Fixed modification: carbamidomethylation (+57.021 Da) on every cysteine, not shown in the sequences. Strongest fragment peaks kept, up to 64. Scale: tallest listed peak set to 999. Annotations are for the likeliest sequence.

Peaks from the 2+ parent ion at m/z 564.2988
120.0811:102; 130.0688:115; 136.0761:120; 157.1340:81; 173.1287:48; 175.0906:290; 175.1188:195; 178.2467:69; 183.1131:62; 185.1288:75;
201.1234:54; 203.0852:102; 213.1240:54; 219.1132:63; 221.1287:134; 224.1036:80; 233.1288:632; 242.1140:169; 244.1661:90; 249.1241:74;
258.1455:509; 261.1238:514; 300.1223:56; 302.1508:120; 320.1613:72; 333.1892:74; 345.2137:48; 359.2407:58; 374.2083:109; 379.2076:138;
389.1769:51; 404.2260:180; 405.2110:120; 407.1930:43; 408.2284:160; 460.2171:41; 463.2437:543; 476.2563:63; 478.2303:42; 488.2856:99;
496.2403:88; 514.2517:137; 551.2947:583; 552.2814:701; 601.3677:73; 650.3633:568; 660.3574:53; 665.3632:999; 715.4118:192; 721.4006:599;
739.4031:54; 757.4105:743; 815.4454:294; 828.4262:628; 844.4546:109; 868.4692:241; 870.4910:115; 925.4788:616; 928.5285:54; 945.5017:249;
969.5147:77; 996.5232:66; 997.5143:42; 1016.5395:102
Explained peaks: 175.1188 y1, 333.1892 y3, 404.2260 y4, 551.2947 y5, 650.3633 y6, 721.4006 y7, 868.4692 y8, 969.5147 y9, 407.1930 b4, 478.2303 b5, 476.2563 y9-H2O++, 242.1140 b3-H2O, 460.2171 b5-H2O, 302.1508 internal TFA-H2O, 320.1613 internal TFA, 120.0811 immonium F
Match: ASTFAVFATGR
Conf.: firm
Modified residues: none | Precursor error: +5.3 ppm | Matched intensity: 24% | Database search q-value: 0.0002 | Specificity: one end was not made by the enzyme | Order not fixed by the main ion series: A1-S2, T9-G10

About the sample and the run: Sample from Moorella thermoacetica ATCC 39073. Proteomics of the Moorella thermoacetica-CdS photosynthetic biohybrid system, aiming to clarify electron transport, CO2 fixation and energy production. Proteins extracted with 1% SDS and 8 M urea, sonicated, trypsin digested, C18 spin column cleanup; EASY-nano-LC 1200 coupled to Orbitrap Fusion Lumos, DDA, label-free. Recorded for this sample: strain: ATCC 39073. Cleavage enzyme: trypsin. Which instrument and fragmentation? Orbitrap Fusion Lumos and HCD.